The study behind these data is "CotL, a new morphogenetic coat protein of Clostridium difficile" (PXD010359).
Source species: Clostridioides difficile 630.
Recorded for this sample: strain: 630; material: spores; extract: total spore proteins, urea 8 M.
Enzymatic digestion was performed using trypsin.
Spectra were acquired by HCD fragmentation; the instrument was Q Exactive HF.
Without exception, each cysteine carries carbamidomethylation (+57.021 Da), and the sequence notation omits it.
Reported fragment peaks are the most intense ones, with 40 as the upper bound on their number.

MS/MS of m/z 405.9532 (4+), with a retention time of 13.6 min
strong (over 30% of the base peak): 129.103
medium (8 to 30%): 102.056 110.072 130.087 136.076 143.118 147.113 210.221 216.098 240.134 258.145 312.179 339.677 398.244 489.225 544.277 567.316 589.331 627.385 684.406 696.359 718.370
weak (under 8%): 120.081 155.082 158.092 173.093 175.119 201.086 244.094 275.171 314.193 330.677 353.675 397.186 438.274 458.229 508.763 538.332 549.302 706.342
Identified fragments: 147.11 (y1); 275.17 (y2); 589.33 (y5); 718.37 (y6); 129.10 (y1-H2O); 130.09 (y1-NH3); 258.15 (y2-NH3); 102.06 (immonium E)
Peptide call: IKEAEM[Oxidation]NAEADKQK 90%
PTMs: oxidation on M6
Elemental formula: C66H113N19O26S
Theoretical neutral mass: 1619.7825 Da
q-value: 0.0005
Source protein: Chaperone protein DnaK (dnaK, Q182E8)
Species: Clostridioides difficile
Order taken from the database: I1-A8, A10-K12